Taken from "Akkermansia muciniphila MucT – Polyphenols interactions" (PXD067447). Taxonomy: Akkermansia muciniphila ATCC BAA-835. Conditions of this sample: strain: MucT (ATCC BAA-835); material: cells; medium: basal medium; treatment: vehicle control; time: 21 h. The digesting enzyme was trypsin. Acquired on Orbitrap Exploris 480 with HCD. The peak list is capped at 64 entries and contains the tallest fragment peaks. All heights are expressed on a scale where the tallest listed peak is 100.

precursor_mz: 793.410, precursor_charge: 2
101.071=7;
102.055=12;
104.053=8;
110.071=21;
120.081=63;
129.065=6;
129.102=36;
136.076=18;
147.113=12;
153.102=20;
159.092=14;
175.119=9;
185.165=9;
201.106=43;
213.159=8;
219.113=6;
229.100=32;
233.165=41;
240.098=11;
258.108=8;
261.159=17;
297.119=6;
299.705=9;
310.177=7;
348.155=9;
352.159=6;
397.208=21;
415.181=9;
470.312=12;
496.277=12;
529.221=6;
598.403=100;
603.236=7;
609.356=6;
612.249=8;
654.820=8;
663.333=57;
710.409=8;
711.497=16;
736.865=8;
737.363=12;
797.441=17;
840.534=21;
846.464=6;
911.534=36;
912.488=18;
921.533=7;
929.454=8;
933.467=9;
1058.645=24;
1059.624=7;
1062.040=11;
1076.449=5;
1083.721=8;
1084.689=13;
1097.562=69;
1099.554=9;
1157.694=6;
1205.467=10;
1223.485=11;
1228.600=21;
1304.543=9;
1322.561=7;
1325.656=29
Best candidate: IFPMWNSTIVSYK (0.99)
Chemical formula: C76H112N16O19S
Matched intensity: 46%
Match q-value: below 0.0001
From protein: Thioredoxin reductase (Amuc_1269, B2URK9)
Location: 195-207
Neutral mass: 1584.805 Da
Order taken from the database: W5-N6
Labelled peaks: 104.053 imm. M, 120.081 imm. F, 129.102 y1-H2O, 136.076 imm. Y, 147.113 y1, 159.092 imm. W, 233.165 a2, 261.159 b2, 310.177 y2, 397.208 y3, 415.181 internal PMW, 496.277 y4, 529.221 internal PMWN, 609.356 y5, 654.820 y11-NH3^2, 663.333 y11^2, 710.409 y6, 736.865 y12^2, 737.363 y12^2+i, 797.441 y7, 1097.562 y9, 1228.600 y10, 1325.656 y11
Probably co-isolated: EQGMEDKFEEVFAEIPVVRK/3 at m/z 794.07, with 258.108 b2, 598.403 y5, 840.534 y7, 1223.485 b10, 1322.561 b11